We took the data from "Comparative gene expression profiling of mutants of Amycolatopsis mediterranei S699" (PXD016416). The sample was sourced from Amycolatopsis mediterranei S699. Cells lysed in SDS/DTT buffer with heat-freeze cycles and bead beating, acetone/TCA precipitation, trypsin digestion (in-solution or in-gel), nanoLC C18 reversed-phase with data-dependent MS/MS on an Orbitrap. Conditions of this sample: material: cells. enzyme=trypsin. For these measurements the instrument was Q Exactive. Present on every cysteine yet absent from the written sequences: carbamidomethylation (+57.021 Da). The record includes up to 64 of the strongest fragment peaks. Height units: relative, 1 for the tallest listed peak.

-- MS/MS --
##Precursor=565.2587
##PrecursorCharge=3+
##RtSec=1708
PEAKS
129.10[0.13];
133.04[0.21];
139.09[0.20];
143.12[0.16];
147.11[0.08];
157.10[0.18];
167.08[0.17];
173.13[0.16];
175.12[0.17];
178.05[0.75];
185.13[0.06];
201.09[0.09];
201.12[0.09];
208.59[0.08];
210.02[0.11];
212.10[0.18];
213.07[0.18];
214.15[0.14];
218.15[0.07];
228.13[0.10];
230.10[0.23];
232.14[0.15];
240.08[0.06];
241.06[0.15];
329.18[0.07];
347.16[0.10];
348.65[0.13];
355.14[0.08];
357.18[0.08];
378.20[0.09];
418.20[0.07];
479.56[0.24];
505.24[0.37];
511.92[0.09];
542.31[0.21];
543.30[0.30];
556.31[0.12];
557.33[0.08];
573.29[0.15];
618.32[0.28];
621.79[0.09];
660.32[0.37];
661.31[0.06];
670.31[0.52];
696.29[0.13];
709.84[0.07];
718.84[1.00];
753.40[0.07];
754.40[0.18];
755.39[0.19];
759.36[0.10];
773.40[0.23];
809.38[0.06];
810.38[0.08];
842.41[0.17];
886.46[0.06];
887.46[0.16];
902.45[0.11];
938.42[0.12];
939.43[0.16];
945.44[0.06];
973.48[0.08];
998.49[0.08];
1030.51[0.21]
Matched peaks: y1 = 175.12, y4 = 418.20, y5 = 505.24, y6 = 618.32, y7 = 755.39, y7(2+) = 378.20, y8 = 842.41, y10 = 998.49, y12(2+) = 621.79, y13(2+) = 670.31, y14(2+) = 718.84, y14(3+) = 479.56, y15(3+) = 511.92, b3 = 355.14, y13-H2O(2+) = 661.31, y14-H2O(2+) = 709.84, b2-H2O = 240.08, a1 = 133.04, a2 = 230.10
Possible peptides:
- CPPPDEGVSHLSGGER (high)
Mods: only the fixed ones | Calculated monoisotopic mass: 1692.7526 Da | Precursor error: +1.0 ppm | Backbone bonds with an ion: 11 of 15 | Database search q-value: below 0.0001 | Protein match: Energy-dependent translational throttle protein EttA (ettA, A0A9R0P399) | Residues: 150-165 | Observed mass: 1692.754 Da
Looks chimeric with: VGAEISPEEAK, 2+, precursor 565.29. Ions: y1 = 147.11, b2 = 157.10, y2 = 218.15, b3 = 228.13, b4 = 357.18, y5 = 573.29, y6 = 660.32, y7 = 773.40, y8 = 902.45, y9 = 973.48, y10 = 1030.51